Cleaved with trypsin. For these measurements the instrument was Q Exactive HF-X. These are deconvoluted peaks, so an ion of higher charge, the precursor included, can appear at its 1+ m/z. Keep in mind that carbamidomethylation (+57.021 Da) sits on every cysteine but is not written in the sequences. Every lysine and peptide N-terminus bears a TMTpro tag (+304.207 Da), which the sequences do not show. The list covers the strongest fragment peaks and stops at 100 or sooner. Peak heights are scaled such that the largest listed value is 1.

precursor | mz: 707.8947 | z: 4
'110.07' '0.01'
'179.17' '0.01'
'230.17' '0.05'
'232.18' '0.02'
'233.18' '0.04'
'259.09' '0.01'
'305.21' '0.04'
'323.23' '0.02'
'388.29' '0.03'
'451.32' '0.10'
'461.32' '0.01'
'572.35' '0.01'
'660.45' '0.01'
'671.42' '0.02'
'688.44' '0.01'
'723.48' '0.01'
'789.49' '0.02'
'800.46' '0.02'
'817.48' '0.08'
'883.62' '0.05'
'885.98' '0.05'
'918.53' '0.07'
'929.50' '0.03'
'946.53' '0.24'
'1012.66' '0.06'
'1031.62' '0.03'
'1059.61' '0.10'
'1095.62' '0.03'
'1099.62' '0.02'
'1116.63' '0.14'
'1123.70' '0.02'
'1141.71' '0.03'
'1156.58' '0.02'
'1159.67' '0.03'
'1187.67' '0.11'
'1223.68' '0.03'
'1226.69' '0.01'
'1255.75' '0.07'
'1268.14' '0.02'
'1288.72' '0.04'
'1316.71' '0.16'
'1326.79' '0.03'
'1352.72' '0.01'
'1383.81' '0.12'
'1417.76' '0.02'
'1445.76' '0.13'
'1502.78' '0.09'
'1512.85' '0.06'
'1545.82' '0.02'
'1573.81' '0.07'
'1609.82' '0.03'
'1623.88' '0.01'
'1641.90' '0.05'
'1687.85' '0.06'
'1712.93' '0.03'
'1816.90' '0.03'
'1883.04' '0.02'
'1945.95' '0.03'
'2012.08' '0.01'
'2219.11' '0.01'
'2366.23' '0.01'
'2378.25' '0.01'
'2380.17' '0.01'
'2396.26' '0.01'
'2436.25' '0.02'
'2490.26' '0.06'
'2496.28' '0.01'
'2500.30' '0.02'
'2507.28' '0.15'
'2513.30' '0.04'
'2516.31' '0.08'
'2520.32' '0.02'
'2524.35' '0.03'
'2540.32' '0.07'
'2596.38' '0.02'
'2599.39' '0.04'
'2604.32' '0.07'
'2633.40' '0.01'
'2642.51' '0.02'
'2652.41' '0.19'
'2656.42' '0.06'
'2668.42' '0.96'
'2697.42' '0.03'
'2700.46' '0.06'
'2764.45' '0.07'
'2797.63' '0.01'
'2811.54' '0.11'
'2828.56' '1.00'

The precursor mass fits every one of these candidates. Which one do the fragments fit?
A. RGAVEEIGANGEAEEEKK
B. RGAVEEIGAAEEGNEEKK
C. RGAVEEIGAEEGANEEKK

Answer: C
The b and y ion matches total 20 for A, 21 for B and 27 for C.

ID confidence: secure
Fragment matches: whole tag 305.21, y1 451.32, b1 461.32, b3-NH3 572.35, a4 660.45, b4-NH3 671.42, b4 688.44, a5 789.49, b5-NH3 800.46, b5 817.48, y2 883.62, a6 918.53, b6-NH3 929.50, b6 946.53, y3 1012.66, a7 1031.62, b7 1059.61, b8 1116.63, y4-H2O 1123.70, y4 1141.71, a9 1159.67, b9 1187.67, y5 1255.75, a10 1288.72, b10 1316.71, y6 1326.79, y7 1383.81, a11 1417.76, b11 1445.76, b12 1502.78, y8 1512.85, a13 1545.82, b13 1573.81, y9-H2O 1623.88, y9 1641.90, b14 1687.85, y10 1712.93, b15 1816.90, y12 1883.04, b16 1945.95, y13 2012.08, b17 2378.25, parent 2828.56